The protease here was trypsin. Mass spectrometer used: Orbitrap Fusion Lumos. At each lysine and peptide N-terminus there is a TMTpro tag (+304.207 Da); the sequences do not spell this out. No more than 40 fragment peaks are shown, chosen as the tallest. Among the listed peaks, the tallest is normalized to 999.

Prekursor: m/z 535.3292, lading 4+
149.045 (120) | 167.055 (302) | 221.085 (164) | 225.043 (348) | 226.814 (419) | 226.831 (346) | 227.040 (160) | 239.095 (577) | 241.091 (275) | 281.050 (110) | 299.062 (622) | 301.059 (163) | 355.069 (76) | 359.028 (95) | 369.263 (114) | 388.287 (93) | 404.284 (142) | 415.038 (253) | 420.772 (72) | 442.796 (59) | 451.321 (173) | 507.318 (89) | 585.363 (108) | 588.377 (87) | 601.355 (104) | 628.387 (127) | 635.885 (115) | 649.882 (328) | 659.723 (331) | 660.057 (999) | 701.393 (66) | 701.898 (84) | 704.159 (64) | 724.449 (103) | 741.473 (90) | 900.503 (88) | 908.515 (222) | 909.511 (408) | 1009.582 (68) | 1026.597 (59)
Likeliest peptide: KFEVGEVITVRPR (confidence 99%)
Mass error: +0.4 ppm; Matched intensity: 17%; Neutral mass: 2137.288 Da; Order not shown by the fragments: T9-R13
What each peak is:
b6^2: 649.882
y5: 628.387
b1^2: 369.263
b5^2: 585.363
y6-17: 724.449
y6: 741.473
b3^2: 507.318
y12^2 13C: 701.898
y7^2: 420.772
y9-17: 1009.582
y12^2: 701.393
y9: 1026.597
b2^2: 442.796